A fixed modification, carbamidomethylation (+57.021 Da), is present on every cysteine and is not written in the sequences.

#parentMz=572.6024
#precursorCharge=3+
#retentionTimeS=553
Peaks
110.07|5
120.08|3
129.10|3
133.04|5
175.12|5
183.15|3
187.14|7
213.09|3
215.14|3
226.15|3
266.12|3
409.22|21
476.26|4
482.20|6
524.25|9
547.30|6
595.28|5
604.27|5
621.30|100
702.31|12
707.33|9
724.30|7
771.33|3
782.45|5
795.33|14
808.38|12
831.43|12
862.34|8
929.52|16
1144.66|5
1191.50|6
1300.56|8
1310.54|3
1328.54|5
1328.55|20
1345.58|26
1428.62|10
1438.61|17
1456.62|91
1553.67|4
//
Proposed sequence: NHMHFGAITCAMGIR
Confidence: very strong
Molecular formula: C72H114N24O19S3 | Share of listed intensity explained: 15% | Order not shown by the fragments: N1-G6, M12-I14
Identified fragments:
110.07 immonium H
120.08 immonium F
133.04 immonium C(cam)
175.12 y1+
476.26 y4+
547.30 y5+
707.33 y6+
724.30 b6+
771.33 b14++
795.33 b7+
808.38 y7+

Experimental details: The data also served to build spectral libraries for DIA and PRM assays of SARS-CoV-2 proteins. The proteins were cleaved with trypsin. Mass spectrometer: Orbitrap Fusion Lumos.